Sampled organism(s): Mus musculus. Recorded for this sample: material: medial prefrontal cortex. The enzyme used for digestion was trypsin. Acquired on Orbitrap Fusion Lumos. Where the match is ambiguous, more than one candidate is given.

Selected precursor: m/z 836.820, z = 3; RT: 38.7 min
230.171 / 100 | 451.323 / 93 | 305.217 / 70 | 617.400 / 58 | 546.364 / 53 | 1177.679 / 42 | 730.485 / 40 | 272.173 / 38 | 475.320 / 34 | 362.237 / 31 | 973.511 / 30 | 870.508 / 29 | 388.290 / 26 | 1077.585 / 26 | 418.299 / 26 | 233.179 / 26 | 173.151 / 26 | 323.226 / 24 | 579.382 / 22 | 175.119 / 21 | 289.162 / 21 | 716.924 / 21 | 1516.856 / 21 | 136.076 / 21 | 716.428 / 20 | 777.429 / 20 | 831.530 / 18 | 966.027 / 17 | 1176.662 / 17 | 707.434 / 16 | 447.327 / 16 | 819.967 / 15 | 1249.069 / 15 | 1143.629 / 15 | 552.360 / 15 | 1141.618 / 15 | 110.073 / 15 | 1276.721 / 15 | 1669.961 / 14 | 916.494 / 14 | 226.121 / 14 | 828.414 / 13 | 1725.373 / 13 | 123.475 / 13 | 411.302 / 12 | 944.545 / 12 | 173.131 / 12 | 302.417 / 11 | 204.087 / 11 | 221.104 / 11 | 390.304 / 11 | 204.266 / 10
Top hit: (tmtpro)-GLAAITMDK(tmtpro)EYQQK(tmtpro)
Estimated confidence: 0.99
Modifications: a TMTpro tag on the N-terminus, a TMTpro tag on K9 and a TMTpro tag on K14; Intensity explained: 46%; Backbone bonds with an ion: 11 of 13; Species: Mus musculus; Precursor neutral mass: 2507.438 Da; Stretches of unproven order: M7-D8, K9-E10
Labelled peaks: 451.323 -> y1, 579.382 -> y2, 707.434 -> y3, 870.508 -> y4, 716.428 -> y6++, 362.237 -> b1, 475.320 -> b2, 546.364 -> b3, 617.400 -> b4, 730.485 -> b5, 831.530 -> b6, 1077.585 -> b8, 819.967 -> b10++, 944.545 -> b7-H2O, 447.327 -> a2, 136.076 -> immonium Y, 305.217 -> cleaved tag, 716.924 -> y6++ isotope